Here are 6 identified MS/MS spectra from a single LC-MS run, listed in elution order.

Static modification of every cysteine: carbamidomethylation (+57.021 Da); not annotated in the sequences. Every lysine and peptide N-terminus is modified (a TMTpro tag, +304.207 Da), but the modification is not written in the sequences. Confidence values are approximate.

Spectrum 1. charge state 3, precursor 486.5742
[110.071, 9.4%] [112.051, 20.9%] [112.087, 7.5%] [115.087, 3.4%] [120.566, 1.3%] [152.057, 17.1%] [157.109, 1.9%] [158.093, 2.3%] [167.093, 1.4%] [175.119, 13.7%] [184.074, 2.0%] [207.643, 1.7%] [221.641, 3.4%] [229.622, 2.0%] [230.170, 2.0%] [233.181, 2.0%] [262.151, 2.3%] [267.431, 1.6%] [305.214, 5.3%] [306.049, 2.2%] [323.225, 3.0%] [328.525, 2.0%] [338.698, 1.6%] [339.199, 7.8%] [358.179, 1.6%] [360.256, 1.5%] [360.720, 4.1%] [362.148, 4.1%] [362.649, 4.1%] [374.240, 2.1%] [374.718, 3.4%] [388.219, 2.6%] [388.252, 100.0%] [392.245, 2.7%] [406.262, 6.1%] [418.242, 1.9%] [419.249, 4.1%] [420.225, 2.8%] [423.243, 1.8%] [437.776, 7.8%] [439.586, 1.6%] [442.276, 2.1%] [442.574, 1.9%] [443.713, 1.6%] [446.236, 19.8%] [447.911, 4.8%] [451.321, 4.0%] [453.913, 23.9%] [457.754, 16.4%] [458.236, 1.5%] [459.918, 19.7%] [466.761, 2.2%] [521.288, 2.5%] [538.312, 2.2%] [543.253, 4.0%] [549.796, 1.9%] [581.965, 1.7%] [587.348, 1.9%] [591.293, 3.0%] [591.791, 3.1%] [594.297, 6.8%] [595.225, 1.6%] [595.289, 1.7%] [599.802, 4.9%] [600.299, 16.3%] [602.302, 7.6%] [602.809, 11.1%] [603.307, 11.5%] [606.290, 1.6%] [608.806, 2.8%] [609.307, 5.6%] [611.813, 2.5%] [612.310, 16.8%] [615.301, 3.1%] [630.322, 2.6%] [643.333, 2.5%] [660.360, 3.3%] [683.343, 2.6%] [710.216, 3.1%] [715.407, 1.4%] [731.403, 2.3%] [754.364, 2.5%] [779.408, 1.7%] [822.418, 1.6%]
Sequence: SERAPS(ph)PSSR (0.99)
Elemental formula: C50[13C]7H98N17[15N]2O23P
Calculated mass: 1456.6996 Da
Share of listed intensity explained: 28%
Peak annotations: 112.09 (imm R-NH3), 157.11 (y1-H2O+), 158.09 (y1-NH3+), 175.12 (y1+), 262.15 (y2+), 305.21 (whole tag), 339.20 (b3++), 374.72 (b4++), 392.25 (b1+), 420.23 (y8-H3PO4++), 423.24 (b5++), 446.24 (y4+), 453.91 (parent-H3PO4+++), 457.75 (b6-H3PO4++), 521.29 (b2+), 549.80 (b8-H3PO4++), 595.23 (y5-H2O+), 612.31 (y6-H3PO4+), 660.36 (b3-NH3+), 683.34 (y7-H3PO4+), 731.40 (b4-NH3+)

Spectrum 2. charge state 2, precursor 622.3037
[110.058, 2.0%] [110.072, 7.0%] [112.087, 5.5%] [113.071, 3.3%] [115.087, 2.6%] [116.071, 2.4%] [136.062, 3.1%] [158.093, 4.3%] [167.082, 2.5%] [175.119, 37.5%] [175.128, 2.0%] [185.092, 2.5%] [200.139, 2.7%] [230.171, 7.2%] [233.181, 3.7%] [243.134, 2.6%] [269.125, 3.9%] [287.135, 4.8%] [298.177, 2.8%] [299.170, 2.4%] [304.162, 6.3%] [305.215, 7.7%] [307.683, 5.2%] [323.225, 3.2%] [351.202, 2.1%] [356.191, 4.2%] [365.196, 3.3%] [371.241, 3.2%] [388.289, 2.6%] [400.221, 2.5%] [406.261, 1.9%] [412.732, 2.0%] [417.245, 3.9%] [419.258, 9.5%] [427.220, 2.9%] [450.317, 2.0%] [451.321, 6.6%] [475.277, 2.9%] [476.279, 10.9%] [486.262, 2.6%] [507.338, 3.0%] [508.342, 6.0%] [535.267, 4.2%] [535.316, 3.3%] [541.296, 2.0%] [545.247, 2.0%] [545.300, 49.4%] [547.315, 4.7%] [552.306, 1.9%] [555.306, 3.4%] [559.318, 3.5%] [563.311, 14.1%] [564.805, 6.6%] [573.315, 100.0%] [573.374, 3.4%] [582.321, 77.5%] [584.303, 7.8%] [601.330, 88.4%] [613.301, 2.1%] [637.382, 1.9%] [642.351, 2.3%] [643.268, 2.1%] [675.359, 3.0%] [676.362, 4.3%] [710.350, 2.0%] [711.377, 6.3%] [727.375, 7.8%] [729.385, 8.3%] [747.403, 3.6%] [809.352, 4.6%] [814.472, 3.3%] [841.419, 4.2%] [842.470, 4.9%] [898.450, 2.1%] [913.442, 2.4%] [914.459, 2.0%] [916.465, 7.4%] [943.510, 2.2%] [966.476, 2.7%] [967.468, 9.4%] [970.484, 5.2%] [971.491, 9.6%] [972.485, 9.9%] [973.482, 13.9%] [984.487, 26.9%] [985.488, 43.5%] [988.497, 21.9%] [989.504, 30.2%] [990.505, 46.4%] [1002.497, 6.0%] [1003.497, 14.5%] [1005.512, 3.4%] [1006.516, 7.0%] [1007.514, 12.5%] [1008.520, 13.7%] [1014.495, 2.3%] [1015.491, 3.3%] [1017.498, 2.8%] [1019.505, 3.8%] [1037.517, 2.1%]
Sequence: NGS(ph)PSLER (0.99)
Elemental formula: C42[13C]7H84N13[15N]2O20P
Calculated mass: 1242.5930 Da
Share of listed intensity explained: 40%
Peak annotations: 112.09 (imm R-NH3), 158.09 (y1-NH3+), 175.12 (y1+), 287.14 (y2-NH3+), 298.18 (int. PSL), 304.16 (y2+), 305.22 (whole tag), 400.22 (y3-NH3+), 417.25 (y3+), 419.26 (b1+), 427.22 (int. PSLE), 476.28 (b2+), 545.30 (b3-H3PO4+), 573.32 (parent-H3PO4++), 584.30 (y5-NH3+), 601.33 (y5+), 613.30 (parent-H2O++), 642.35 (b4-H3PO4+), 727.38 (y7-H3PO4+), 729.39 (b5-H3PO4+), 809.35 (b5-H2O+), 842.47 (b6-H3PO4+)

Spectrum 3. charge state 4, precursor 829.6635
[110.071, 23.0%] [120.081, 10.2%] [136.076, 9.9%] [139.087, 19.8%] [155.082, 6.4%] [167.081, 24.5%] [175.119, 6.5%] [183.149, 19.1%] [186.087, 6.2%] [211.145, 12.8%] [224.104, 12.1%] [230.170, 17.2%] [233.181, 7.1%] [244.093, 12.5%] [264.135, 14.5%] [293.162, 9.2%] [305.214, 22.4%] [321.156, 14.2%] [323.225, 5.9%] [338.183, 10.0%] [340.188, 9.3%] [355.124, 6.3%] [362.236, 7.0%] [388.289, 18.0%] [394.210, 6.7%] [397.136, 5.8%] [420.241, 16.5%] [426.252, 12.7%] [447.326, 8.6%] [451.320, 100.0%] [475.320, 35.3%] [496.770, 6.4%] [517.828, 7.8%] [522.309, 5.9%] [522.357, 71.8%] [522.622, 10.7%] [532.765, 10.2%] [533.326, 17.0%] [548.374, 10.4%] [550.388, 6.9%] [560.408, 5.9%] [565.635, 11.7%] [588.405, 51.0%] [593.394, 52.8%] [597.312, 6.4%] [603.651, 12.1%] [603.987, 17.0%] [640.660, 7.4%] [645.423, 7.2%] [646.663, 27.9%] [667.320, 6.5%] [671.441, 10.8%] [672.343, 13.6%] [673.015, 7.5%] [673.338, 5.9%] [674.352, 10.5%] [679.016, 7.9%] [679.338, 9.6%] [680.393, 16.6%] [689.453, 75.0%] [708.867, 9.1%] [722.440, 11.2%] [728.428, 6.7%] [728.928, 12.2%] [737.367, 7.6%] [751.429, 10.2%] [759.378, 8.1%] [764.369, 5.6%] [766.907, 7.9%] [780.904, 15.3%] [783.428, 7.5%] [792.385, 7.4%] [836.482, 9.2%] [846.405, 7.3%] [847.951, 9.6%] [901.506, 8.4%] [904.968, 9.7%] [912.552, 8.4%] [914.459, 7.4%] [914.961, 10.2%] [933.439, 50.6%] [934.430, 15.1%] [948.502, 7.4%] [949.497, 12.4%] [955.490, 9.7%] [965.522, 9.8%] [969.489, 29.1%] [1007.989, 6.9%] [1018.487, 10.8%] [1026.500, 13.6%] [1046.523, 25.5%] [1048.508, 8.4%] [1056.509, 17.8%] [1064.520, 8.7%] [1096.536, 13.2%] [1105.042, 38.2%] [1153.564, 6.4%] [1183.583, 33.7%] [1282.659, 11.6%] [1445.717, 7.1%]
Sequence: GLITPGS(ph)PPPAQQNQYVHISSSPQNTGR (0.98)
Elemental formula: C134[13C]7H225N40[15N]2O48P
Calculated mass: 3314.6370 Da
Share of listed intensity explained: 35%
Peak annotations: 110.07 (imm H), 136.08 (imm Y), 175.12 (y1+), 305.21 (whole tag), 338.18 (int. HIS), 362.24 (b1+), 394.21 (int. PPAQ), 447.33 (a2+), 475.32 (b2+), 560.41 (a3+), 588.41 (b3+), 667.32 (int. PAQQNQ), 671.44 (b4-H2O+), 672.34 (y6+), 689.45 (b4+), 759.38 (y7+), 846.41 (y8+), 912.55 (b7-H3PO4+), 933.44 (y9+), 1007.99 (y18++), 1046.52 (y10+), 1056.51 (y19++), 1096.54 (y20-NH3++), 1105.04 (y20++), 1153.56 (y21++), 1183.58 (y11+), 1282.66 (y12+), 1445.72 (y13+)

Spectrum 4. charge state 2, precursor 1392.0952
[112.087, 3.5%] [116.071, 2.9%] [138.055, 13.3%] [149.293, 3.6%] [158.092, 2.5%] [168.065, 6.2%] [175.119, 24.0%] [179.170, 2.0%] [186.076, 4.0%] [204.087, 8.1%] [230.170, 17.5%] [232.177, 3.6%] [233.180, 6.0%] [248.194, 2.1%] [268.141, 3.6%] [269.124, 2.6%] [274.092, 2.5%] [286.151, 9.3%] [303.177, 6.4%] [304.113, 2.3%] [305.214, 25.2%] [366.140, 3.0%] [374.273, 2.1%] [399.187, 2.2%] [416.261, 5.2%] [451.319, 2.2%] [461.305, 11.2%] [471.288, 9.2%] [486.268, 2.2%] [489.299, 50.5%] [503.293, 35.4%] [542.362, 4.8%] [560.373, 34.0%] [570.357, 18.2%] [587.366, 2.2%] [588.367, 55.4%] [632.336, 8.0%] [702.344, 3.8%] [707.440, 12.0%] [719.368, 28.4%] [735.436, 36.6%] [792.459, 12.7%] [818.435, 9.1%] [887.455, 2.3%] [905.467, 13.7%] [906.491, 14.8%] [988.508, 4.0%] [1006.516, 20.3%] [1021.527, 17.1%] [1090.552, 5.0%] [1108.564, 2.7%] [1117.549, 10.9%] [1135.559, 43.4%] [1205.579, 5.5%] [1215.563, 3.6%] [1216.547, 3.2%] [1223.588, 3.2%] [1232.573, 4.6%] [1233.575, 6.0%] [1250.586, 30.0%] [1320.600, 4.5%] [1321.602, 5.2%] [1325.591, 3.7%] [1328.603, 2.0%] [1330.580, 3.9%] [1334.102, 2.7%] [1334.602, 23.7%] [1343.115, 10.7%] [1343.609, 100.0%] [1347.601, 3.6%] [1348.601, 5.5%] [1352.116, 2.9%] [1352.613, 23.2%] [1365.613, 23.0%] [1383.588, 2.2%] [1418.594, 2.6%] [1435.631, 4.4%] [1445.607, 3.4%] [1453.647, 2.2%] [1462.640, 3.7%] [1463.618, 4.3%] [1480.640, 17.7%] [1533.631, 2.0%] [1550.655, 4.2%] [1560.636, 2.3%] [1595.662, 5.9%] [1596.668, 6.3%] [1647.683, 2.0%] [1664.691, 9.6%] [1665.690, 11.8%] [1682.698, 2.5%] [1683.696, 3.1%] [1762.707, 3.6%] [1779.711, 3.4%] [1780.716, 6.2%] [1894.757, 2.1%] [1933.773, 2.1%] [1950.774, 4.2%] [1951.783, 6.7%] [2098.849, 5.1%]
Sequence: PSVFGNDS(ph)DDDDETSVSESLQR (0.99)
Elemental formula: C104[13C]7H173N28[15N]2O51P
Calculated mass: 2782.1779 Da
Share of listed intensity explained: 69%
Peak annotations: 112.09 (imm R-NH3), 158.09 (y1-NH3+), 175.12 (y1+), 286.15 (y2-NH3+), 303.18 (y2+), 304.11 (int. SES), 305.21 (whole tag), 374.27 (a1+), 416.26 (y3+), 461.31 (a2+), 471.29 (b2-H2O+), 486.27 (y4-NH3+), 489.30 (b2+), 503.29 (y4+), 560.37 (a3+), 570.36 (b3-H2O+), 588.37 (b3+), 632.34 (y5+), 702.34 (y6-NH3+), 707.44 (a4+), 719.37 (y6+), 735.44 (b4+), 792.46 (b5+), 818.44 (y7+), 887.46 (y8-H2O+), 905.47 (y8+), 988.51 (y9-H2O+), 1006.52 (y9+), 1021.53 (b7+), 1090.55 (b8-H3PO4+), 1117.55 (y10-H2O+), 1135.56 (y10+), 1205.58 (b9-H3PO4+), 1232.57 (y11-H2O+), 1233.58 (y11-H2O+ iso1), 1250.59 (y11+), 1320.60 (b10-H3PO4+), 1321.60 (b10-H3PO4+ iso1), 1343.12 (parent-H3PO4++), 1347.60 (y12-H2O+), 1348.60 (y12-H2O+ iso1), 1365.61 (y12+), 1383.59 (parent-NH3++), 1435.63 (b11-H3PO4+), 1462.64 (y13-H2O+), 1463.62 (y13-NH3+), 1480.64 (y13+), 1550.66 (b12-H3PO4+), 1595.66 (y14+), 1596.67 (y14+ iso1), 1664.69 (y15-H3PO4+), 1665.69 (y15-H3PO4+ iso1), 1779.71 (y16-H3PO4+), 1780.72 (y16-H3PO4+ iso1), 1950.77 (y18-H3PO4+), 1951.78 (y18-H3PO4+ iso1)

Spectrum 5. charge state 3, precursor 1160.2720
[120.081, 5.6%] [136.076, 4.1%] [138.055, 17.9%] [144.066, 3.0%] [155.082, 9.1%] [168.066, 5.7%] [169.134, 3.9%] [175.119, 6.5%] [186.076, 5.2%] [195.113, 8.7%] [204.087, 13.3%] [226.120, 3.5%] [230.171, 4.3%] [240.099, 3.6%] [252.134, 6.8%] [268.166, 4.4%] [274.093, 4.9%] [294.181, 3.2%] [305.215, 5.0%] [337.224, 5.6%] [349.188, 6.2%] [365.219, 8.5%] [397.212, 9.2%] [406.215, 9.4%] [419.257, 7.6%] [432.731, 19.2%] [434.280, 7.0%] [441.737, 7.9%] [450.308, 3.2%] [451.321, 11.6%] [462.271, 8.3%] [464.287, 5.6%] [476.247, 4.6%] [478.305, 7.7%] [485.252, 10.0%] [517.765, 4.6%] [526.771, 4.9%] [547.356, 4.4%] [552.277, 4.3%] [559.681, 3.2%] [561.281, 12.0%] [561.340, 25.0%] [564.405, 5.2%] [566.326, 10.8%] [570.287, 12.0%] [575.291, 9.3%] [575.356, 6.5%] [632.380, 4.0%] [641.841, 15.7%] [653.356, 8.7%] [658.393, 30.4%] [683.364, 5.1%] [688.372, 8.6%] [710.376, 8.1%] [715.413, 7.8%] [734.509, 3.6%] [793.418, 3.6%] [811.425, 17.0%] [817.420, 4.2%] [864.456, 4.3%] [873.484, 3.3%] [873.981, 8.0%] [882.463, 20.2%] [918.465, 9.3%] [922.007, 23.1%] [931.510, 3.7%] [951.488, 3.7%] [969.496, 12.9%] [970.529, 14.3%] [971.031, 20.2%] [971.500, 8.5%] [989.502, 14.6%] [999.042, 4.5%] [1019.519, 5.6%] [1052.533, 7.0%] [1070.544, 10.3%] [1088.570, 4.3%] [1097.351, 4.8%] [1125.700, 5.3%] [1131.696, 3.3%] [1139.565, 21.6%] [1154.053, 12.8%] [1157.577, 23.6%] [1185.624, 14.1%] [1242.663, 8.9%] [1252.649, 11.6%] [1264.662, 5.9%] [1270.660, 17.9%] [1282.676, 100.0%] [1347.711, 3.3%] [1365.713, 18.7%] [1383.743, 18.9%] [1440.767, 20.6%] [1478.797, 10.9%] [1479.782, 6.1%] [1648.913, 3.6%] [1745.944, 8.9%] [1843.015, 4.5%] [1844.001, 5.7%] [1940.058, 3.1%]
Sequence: NFSGTASTSLLGPPPGLLT(ph)PPVATELSQNAR as its M+1 isotope (0.99)
Elemental formula: C144[13C]7H247N38[15N]2O51P
Calculated mass: 3476.7877 Da
Share of listed intensity explained: 65%
Peak annotations: 120.08 (imm F), 155.08 (int. GP), 175.12 (y1+), 195.11 (int. PP), 252.13 (int. GPP), 268.17 (int. LGP), 294.18 (int. PPV), 305.22 (whole tag), 349.19 (int. GPPP), 365.22 (int. LGPP), 419.26 (b1+), 462.27 (int. PPPGL), 478.31 (int. PPGLL), 566.33 (b2+), 575.29 (y5+), 575.36 (int. PPPGLL), 641.84 (y12++), 653.36 (b3+), 683.36 (y13-H3PO4++), 688.37 (y6+), 710.38 (b4+), 793.42 (b5-H2O+), 811.43 (b5+), 817.42 (y7+), 864.46 (b6-H2O+), 873.48 (y17-H3PO4++), 873.98 (y17-H3PO4++ iso1), 882.46 (b6+), 918.47 (y8+), 922.01 (y18-H3PO4++), 951.49 (b7-H2O+), 969.50 (b7+), 970.53 (y19-H3PO4++), 971.03 (y19-H3PO4++ iso1), 971.50 (y29+++), 989.50 (y9+), 999.04 (y20-H3PO4++), 1019.52 (y19++), 1052.53 (b8-H2O+), 1070.54 (b8+), 1088.57 (y10+), 1139.57 (b9-H2O+), 1157.58 (b9+), 1185.62 (y11+), 1242.66 (a10+), 1252.65 (b10-H2O+), 1264.66 (y12-H2O+), 1270.66 (b10+), 1282.68 (y12+), 1383.74 (b11+), 1440.77 (b12+), 1478.80 (y14-H3PO4+), 1648.91 (y16-H3PO4+), 1745.94 (y17-H3PO4+), 1843.02 (y18-H3PO4+), 1940.06 (y19-H3PO4+)

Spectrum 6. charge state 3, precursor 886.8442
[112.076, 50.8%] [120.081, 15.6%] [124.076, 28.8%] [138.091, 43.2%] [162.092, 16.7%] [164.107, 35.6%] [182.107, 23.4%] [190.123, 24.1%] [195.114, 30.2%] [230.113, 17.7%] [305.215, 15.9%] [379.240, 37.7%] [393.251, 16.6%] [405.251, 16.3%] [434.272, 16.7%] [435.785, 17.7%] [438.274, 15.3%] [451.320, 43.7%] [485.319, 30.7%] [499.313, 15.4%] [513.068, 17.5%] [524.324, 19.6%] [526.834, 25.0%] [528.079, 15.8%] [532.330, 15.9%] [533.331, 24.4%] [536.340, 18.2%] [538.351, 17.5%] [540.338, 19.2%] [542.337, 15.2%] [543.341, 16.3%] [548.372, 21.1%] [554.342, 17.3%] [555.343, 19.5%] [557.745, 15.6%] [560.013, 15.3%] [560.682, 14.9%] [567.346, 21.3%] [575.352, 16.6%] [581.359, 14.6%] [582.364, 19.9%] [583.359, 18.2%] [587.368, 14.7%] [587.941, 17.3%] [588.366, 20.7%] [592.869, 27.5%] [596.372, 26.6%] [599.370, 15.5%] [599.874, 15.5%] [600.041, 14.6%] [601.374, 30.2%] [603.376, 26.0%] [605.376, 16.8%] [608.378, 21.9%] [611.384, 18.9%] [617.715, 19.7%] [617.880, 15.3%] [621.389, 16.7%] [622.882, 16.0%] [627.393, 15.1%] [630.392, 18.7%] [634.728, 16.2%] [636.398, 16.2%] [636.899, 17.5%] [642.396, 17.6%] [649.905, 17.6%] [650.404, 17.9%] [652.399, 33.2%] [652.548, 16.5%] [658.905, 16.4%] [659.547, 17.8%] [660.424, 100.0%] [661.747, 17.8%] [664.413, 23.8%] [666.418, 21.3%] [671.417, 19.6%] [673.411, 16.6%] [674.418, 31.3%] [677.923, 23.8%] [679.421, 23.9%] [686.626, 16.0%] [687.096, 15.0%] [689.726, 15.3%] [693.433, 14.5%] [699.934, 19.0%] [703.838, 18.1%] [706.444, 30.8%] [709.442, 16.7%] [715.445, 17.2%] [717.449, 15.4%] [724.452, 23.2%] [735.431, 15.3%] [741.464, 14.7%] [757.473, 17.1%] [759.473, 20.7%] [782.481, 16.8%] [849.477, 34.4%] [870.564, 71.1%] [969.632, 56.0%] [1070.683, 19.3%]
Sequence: LLEPLVTQVTTLVNT(ph)NSK (0.85); alternatively none of these (0.15)
Elemental formula: C103[13C]14H203N24[15N]4O38P
Calculated mass: 2657.4902 Da
Share of listed intensity explained: 19%
Peak annotations: 305.22 (whole tag), 451.32 (y1+), 538.35 (y2+), 652.40 (y3+), 660.42 (b3+), 735.43 (y4-H3PO4+), 757.47 (b4+), 849.48 (y5-H3PO4+), 870.56 (b5+), 969.63 (b6+), 1070.68 (b7+)

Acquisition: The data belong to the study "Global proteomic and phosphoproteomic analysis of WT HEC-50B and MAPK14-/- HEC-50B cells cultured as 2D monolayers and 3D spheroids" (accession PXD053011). The sample was sourced from Homo sapiens. The study asks how 3D spheroid culture, which mimics malignant peritoneal effusion, changes the proteome and phosphoproteome of high grade endometrial carcinoma cells, and whether the kinase MAPK14 (p38a) is needed for these changes. Wild type and MAPK14 knockout HEC-50B cells were grown as 2D monolayers or 3D spheroids for 12 days in biological triplicate, then TMTpro 16plex labelled and pooled. These runs are the phosphopeptide-enriched fractions of the pooled plex. Experimental condition: strain: HEC-50B; material: cells; time: 12 days culture; extract: phosphopeptides (Fe-NTA enrichment); mixed conditions: wild type and MAPK14 knockout, 2D monolayer and 3D spheroid; fraction: 4. Proteolytic enzyme: trypsin. The measurements used Orbitrap Exploris 480 as the mass spectrometer and HCD for fragmentation.